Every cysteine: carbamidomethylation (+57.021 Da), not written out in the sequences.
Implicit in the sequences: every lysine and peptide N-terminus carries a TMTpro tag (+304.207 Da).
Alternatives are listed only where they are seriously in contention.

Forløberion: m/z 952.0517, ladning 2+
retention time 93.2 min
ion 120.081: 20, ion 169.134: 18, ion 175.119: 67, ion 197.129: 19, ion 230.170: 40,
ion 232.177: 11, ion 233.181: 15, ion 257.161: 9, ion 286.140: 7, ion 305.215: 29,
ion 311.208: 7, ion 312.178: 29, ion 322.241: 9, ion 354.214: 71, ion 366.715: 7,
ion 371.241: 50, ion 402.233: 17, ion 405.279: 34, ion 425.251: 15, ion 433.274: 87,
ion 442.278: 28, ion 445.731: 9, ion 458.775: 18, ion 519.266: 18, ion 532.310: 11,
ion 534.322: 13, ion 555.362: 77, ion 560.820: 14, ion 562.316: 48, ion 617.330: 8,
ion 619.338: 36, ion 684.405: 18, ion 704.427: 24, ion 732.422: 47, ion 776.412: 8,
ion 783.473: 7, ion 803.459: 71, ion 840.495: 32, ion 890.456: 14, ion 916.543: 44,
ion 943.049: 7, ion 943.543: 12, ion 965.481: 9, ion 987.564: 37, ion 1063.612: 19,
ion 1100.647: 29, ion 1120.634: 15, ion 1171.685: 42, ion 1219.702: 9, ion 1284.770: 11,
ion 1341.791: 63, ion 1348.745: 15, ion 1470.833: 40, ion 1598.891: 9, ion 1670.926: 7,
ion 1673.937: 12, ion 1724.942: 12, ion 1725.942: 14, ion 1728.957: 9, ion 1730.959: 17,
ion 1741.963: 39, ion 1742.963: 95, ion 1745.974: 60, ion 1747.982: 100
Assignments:
y1	175.119
y3	371.241
y4	442.278
y5	555.362
y6	684.405
y7	783.473
y8	840.495
y9	987.564
y10	1100.647
y11	1171.685
y12	1284.770
y13	1341.791
y14	1470.833
b1	433.274
b2	562.316
b3	619.338
b4	732.422
b5	803.459
b6	916.543
b7	1063.612
b8	1120.634
b9	1219.702
b10	1348.745
y2-NH3	257.161
y3-NH3	354.214
y4-NH3	425.251
a1	405.279
a2	534.322
a4	704.427
precursor-H2O^2+	943.049
precursor-NH3^2+	943.543
internal PV-CO	169.134
internal PV	197.129
internal GVE	286.140
immonium F	120.081
cleaved tag	305.215
Top candidate: QEGLALFGVELAPVR (99%)
Modified residues: only the fixed ones | Formula: C81[13C]7H144N20[15N]2O24 | Mass error: -0.6 ppm | Share of listed intensity explained: 65% | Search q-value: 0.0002 | From protein: Pre-B-cell leukemia transcription factor-interacting protein 1 (Pbxip1, A2VD12) | Stretches of unproven order: P13-V14

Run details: The sample under study is from Rattus norvegicus. Recorded for this sample: material: whole brain. Proteins were digested with trypsin. The peptide ions were fragmented by HCD; the mass spectrometer was Orbitrap Fusion.